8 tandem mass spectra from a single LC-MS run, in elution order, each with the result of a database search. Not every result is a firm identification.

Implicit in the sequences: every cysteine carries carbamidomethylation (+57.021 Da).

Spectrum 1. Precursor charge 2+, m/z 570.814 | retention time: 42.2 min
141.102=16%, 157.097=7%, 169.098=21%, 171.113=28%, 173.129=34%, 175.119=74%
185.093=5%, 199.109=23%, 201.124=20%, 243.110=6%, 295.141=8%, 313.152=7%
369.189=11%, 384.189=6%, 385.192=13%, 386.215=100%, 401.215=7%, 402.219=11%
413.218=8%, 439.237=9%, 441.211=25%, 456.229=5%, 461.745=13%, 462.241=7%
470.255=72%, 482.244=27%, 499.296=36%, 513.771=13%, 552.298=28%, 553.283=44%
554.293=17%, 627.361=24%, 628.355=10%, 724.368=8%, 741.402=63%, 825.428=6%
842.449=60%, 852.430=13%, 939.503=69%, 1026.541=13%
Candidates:
* ISPTNQIPNR picked at isotope +1, secure, 99%
Ion assignments: 175.12 (y1+), 386.22 (y3+), 499.30 (y4+), 627.36 (y5+), 741.40 (y6+), 842.45 (y7+), 939.50 (y8+), 470.26 (y8++), 1026.54 (y9+), 513.77 (y9++), 201.12 (b2+), 369.19 (y3-NH3+), 724.37 (y6-NH3+), 825.43 (y7-NH3+), 413.22 (y7-NH3++), 461.75 (y8-NH3++), 173.13 (a2+), 157.10 (internal SP-CO), 171.11 (internal PT-CO), 185.09 (internal SP), 199.11 (internal PT), 243.11 (internal NQ), 295.14 (internal PTN-H2O), 313.15 (internal PTN), 441.21 (internal PTNQ), 554.29 (internal PTNQI)

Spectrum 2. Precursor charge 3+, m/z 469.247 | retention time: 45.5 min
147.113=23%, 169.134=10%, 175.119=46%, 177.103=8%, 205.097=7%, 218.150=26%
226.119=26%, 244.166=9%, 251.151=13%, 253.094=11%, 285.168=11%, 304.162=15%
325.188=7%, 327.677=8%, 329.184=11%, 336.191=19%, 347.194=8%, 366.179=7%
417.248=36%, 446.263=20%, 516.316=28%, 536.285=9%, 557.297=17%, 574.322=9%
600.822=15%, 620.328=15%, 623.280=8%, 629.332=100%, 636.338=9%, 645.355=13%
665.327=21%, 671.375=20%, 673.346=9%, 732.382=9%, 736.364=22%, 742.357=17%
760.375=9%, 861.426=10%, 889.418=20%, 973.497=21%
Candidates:
* FGARPSGSEVLER picked at isotope +1, secure, 99%
Ion assignments: 175.12 (y1+), 304.16 (y2+), 417.25 (y3+), 516.32 (y4+), 645.36 (y5+), 973.50 (y9+), 600.82 (y11++), 629.33 (y12++), 205.10 (b2+), 673.35 (b7+), 760.38 (b8+), 889.42 (b9+), 620.33 (y12-H2O++), 177.10 (a2+), 732.38 (a8+), 861.43 (a9+), 285.17 (internal GAR)

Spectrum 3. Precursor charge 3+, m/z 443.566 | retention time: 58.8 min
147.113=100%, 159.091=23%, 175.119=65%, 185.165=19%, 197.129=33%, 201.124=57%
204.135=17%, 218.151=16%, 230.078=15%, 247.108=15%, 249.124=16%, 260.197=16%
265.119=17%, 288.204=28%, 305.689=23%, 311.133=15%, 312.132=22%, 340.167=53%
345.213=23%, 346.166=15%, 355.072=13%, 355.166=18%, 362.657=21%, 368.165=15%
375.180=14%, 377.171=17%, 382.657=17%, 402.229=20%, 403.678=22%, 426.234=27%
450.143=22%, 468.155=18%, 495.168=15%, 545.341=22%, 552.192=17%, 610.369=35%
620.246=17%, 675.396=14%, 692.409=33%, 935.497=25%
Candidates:
* VEYDQFELKR picked at isotope +2, uncertain, 60%
Ion assignments: 175.12 (y1+), 545.34 (y4+), 692.41 (y5+), 935.50 (y7+), 402.23 (y6-NH3++), 201.12 (a2+)

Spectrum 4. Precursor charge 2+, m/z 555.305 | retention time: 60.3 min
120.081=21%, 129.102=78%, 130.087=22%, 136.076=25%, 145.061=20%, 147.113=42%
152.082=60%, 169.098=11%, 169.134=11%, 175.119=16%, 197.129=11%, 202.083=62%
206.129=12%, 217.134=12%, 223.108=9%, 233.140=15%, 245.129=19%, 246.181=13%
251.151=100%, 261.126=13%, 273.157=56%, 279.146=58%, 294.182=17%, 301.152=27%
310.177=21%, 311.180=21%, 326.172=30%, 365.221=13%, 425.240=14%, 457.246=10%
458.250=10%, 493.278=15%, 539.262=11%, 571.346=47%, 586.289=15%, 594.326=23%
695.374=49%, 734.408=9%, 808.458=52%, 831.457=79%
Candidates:
* SGGVLTTGAAFK picked at isotope +1, secure, 99%
Ion assignments: 147.11 (y1+), 294.18 (y2+), 365.22 (y3+), 493.28 (y5+), 594.33 (y6+), 695.37 (y7+), 808.46 (y8+), 145.06 (b2+), 202.08 (b3+), 301.15 (b4+), 129.10 (y1-H2O+), 130.09 (y1-NH3+), 273.16 (a4+), 120.08 (imm(F))

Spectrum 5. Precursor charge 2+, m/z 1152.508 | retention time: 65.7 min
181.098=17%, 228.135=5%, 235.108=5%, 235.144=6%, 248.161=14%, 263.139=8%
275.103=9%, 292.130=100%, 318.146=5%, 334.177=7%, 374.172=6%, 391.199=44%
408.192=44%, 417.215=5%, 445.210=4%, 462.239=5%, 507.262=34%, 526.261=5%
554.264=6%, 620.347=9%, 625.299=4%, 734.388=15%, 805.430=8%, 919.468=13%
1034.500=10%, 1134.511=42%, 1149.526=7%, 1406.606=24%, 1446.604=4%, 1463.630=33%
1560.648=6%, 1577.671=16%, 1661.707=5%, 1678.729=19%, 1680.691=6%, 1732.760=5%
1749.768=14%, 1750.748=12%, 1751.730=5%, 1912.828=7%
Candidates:
* YQVYATNGPCDDNANIVCTK picked at isotope +1, secure, 99%
Ion assignments: 248.16 (y2+), 408.19 (y3+), 507.26 (y4+), 620.35 (y5+), 734.39 (y6+), 805.43 (y7+), 919.47 (y8+), 1034.50 (y9+), 1149.53 (y10+), 1406.61 (y12+), 1463.63 (y13+), 1577.67 (y14+), 1678.73 (y15+), 1749.77 (y16+), 1912.83 (y17+), 292.13 (b2+), 391.20 (b3+), 554.26 (b4+), 625.30 (b5+), 1446.60 (y13-NH3+), 1560.65 (y14-NH3+), 1661.71 (y15-NH3+), 275.10 (b2-NH3+), 374.17 (b3-NH3+), 228.14 (internal QV), 235.11 (internal YA), 235.14 (internal VY-CO), 263.14 (internal VY), 334.18 (internal VYA), 462.24 (internal QVYA)

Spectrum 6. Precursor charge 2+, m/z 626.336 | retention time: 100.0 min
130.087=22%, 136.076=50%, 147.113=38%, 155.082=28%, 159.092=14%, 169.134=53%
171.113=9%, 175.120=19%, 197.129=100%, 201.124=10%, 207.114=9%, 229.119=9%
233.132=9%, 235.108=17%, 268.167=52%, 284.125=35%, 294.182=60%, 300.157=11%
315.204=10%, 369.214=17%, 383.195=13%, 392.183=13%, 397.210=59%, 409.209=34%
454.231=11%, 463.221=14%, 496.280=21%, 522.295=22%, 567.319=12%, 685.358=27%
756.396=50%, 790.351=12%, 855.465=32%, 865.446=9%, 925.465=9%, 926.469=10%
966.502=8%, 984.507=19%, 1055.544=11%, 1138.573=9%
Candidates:
* (+26)-LGAEVAYIDFK, probable, 90%
Ion assignments: 147.11 (y1+), 294.18 (y2+), 409.21 (y3+), 522.30 (y4+), 685.36 (y5+), 756.40 (y6+), 855.47 (y7+), 984.51 (y8+), 1055.54 (y9+), 197.13 (b2+), 268.17 (b3+), 397.21 (b4+), 496.28 (b5+), 567.32 (b6+), 130.09 (y1-NH3+), 392.18 (y3-NH3+), 966.50 (y8-H2O+), 169.13 (a2+), 369.21 (a4+), 171.11 (internal VA), 201.12 (internal EV-CO), 207.11 (internal AY-CO), 229.12 (internal EV), 235.11 (internal AY), 300.16 (internal AEV), 463.22 (internal EVAY), 136.08 (imm(Y))

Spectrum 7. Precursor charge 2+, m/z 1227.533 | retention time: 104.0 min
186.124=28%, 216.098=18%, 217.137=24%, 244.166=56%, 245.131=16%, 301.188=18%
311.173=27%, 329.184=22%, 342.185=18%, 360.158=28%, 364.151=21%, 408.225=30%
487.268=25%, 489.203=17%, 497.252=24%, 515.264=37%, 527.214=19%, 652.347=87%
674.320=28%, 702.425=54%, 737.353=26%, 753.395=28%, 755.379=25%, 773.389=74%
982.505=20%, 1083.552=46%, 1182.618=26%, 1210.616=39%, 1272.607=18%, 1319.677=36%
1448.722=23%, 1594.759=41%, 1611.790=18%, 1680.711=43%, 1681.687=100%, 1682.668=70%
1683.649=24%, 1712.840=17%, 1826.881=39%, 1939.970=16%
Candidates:
* MLDEGKVPFDMSEEFCYMPK picked at isotope +1, probable, 90%
Ion assignments: 244.17 (y2+), 245.13 (b2+), 360.16 (b3+), 489.20 (b4+), 674.32 (b6+), 773.39 (b7+), 755.38 (b7-H2O+), 217.14 (a2+)

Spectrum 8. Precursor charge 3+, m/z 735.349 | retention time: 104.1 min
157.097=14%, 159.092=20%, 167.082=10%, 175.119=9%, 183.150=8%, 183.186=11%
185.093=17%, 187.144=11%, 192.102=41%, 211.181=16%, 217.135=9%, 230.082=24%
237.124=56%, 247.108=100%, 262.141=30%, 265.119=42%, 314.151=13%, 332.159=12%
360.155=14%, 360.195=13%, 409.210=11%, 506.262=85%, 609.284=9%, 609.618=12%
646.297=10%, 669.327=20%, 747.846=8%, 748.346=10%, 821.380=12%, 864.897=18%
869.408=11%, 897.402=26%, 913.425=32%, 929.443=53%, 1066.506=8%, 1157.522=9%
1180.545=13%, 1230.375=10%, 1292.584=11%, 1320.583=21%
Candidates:
* YTLPSFWQNHPYYPFDK picked at isotope +1, secure, 99%
Ion assignments: 262.14 (y2+), 409.21 (y3+), 506.26 (y4+), 669.33 (y5+), 929.44 (y7+), 1066.51 (y8+), 1180.55 (y9+), 747.85 (y11++), 821.38 (y12++), 864.90 (y13++), 913.43 (y14++), 609.28 (y14+++), 265.12 (b2+), 646.30 (y10-NH3++), 247.11 (b2-H2O+), 360.20 (b3-H2O+), 237.12 (a2+), 157.10 (internal PS-CO), 167.08 (internal PS-H2O), 185.09 (internal PS), 360.16 (internal PFD), 159.09 (imm(W)), 609.62 (y14+++ M+1), 748.35 (y11++ M+1)

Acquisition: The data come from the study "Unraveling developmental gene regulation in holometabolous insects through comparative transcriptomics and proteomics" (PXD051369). Sample organism: Bombyx mori. The sample: material: whole animal; time: pupa, day 3 post-pupation; stage: pupa. Enzyme: trypsin. Mass spectrometer Orbitrap Exploris 480, fragmentation HCD.